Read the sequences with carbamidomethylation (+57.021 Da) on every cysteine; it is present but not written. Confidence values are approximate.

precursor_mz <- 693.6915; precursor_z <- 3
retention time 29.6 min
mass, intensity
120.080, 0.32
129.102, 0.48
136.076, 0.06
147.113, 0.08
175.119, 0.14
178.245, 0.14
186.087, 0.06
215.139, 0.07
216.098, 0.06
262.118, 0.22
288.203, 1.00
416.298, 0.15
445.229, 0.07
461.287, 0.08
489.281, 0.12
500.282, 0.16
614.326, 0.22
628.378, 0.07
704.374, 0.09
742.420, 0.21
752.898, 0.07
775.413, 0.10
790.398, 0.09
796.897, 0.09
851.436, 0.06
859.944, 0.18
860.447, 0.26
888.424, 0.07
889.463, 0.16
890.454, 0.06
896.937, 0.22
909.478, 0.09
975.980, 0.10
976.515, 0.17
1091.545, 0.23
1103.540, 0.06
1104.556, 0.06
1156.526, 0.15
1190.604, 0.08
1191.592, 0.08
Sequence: KGGFVSQANVDSFKNPDIR
Estimated confidence: 0.99
Runners-up: none close
PTMs: none | Formula: C91H143N27O29 | Theoretical neutral mass: 2078.0545 Da | Error: -0.9 ppm | Explained intensity: 60% | Cleavages seen: 12 of 18
Peak identities: 175.12 [y1], 288.20 [y2], 500.28 [y4], 614.33 [y5], 742.42 [y6], 976.52 [y8], 1091.55 [y9], 1190.60 [y10], 975.98 [y18++], 489.28 [b5], 704.37 [b7], 775.41 [b8], 889.46 [b9], 445.23 [b9++], 1103.54 [b11], 790.40 [b15++], 461.29 [a5], 186.09 [int. AN], 216.10 [int. SQ], 262.12 [int. GGF], 120.08 [immonium F]

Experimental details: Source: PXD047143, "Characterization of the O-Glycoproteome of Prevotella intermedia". Species of origin: Prevotella intermedia ATCC 25611 = DSM 20706. Prevotella intermedia was fractionated into membrane, soluble, detergent-extracted inner membrane and outer membrane vesicle samples to characterise its O-glycoproteome. Some membrane and vesicle samples were partially deglycosylated with trifluoromethanesulfonic acid. Proteins were separated by SDS-PAGE into 12 gel segments, digested and analysed by LC-MS/MS. The sample: strain: ATCC 25611. The proteins were cleaved with trypsin. Spectra from Orbitrap Fusion Lumos.